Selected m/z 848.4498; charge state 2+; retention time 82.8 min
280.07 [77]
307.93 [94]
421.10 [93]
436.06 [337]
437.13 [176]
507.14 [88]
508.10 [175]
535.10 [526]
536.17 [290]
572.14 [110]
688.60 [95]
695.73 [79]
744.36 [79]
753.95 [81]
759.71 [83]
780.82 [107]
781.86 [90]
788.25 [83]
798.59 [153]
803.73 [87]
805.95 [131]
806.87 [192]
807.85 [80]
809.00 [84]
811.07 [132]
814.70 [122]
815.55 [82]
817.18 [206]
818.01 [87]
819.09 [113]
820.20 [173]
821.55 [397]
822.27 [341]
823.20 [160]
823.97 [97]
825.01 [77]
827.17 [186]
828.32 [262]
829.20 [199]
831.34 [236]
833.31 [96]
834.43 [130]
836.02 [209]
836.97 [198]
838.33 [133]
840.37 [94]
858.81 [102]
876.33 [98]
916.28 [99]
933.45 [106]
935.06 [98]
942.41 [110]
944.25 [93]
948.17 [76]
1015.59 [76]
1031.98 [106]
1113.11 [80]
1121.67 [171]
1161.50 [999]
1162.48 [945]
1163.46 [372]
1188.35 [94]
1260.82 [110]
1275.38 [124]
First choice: [Carbamidomethyl]-SYQVPMLAQLSVFR 45%
Neutral mass: 1694.885 Da
What each peak is: 1161.50 y10; 535.10 b4; 436.06 b3; 508.10 y4; 820.20 y7; 1275.38 b11; 933.45 y8; 876.33 b7; 1188.35 b10; 307.93 b2; 421.10 y3; 507.14 a4; 280.07 a2

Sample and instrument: Digestion was done with trypsin. Fragmented using CID. Fragment tolerance: 0.5 m/z.